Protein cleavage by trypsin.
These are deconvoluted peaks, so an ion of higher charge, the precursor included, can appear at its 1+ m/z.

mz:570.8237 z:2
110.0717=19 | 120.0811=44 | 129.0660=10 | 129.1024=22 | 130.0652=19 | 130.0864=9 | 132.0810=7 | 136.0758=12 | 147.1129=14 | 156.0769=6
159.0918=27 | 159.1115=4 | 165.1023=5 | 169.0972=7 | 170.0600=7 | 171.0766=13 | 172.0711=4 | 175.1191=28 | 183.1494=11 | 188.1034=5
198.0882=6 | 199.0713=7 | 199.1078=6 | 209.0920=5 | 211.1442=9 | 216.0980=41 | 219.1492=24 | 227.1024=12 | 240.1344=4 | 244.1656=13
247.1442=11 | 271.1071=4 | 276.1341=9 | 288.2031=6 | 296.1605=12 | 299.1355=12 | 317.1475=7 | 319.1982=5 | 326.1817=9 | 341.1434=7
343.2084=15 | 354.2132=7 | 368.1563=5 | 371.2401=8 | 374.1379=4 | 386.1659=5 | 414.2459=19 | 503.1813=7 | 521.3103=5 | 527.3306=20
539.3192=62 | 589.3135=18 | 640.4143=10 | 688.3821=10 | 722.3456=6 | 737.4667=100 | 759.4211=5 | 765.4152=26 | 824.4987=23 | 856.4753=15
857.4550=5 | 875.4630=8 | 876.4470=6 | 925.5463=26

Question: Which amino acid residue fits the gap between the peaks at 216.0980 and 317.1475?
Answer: A residue mass of 101.0477, that of threonine (T), matches the observed gap of 101.0495.

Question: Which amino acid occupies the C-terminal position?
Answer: R, that is, arginine.

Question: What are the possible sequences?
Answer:
  TNTSPLLAPAR - 99%

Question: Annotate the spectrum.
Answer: 175.1191 is y1; 188.1034 is a2; 198.0882 is b2-18; 199.0713 is b2-17; 216.0980 is b2; 240.1344 is internal-APA; 299.1355 is b3-18; 317.1475 is b3; 326.1817 is y3-17; 343.2084 is y3; 386.1659 is b4-18; 414.2459 is y4; 527.3306 is y5; 640.4143 is y6; 737.4667 is y7; 824.4987 is y8; 925.5463 is y9

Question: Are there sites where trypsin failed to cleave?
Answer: Zero.

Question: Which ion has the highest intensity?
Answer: The identity of the m/z 737.4667 peak is y7: the last 7 residues (PLLAPAR), charge 1+.

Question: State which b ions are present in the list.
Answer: b2 and b3.